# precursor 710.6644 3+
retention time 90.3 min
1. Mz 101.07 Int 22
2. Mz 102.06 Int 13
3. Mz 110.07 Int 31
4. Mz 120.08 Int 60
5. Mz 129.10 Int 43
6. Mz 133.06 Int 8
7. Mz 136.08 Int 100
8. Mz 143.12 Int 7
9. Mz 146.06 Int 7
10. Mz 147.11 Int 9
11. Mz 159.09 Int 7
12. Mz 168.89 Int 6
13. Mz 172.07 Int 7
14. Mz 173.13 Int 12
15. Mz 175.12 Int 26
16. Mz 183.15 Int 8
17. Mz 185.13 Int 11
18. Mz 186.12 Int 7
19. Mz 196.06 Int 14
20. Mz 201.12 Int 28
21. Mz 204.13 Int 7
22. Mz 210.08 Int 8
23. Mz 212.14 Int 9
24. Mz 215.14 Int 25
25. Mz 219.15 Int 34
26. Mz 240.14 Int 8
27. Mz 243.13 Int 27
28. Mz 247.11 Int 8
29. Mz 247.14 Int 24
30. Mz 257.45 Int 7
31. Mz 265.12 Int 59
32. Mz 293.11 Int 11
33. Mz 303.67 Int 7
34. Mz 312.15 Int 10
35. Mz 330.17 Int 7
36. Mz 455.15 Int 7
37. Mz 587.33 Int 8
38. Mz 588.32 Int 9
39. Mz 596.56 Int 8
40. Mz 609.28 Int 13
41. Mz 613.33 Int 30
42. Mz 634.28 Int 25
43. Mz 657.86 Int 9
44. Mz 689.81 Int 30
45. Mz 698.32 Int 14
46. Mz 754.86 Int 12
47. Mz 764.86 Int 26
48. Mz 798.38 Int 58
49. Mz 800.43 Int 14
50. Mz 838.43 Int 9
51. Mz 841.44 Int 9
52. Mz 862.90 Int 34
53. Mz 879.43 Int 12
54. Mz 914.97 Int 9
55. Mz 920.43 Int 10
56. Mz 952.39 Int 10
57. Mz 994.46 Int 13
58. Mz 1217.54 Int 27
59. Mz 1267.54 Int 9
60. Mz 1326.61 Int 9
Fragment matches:
y1: 175.12
y7: 879.43
y8: 994.46
y10(2+): 634.28
y11(2+): 698.32
y12(2+): 754.86
y13(2+): 798.38
y14(2+): 862.90
b2: 293.11
y11-17(2+): 689.81
a1: 102.06
a2: 265.12
LES-18 internal: 312.15
LES internal: 330.17
imm. Q: 101.07
imm. Y: 136.08
imm. W: 159.09
Likeliest peptide: EYLESLQC(cam)LDSDKSTWR
Conf.: firm, 99%
PTMs: carbamidomethylation on C8; Formula: C91H140N24O33S; Cleavages seen: 9 of 16

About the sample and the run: Species: Mus musculus. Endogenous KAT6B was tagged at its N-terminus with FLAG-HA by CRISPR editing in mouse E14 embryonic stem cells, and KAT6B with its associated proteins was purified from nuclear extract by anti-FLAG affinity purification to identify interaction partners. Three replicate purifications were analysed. Recorded for this sample: strain: E14 embryonic stem cells; material: nuclear extract; genotype: endogenous N-terminal FLAG-HA-tagged Kat6b; treatment: FLAG affinity purification, bait KAT6B; extract: anti-FLAG pull-down eluate, in-gel trypsin digest. The digesting enzyme was trypsin. Instrument = Orbitrap Fusion Lumos; fragmentation = HCD.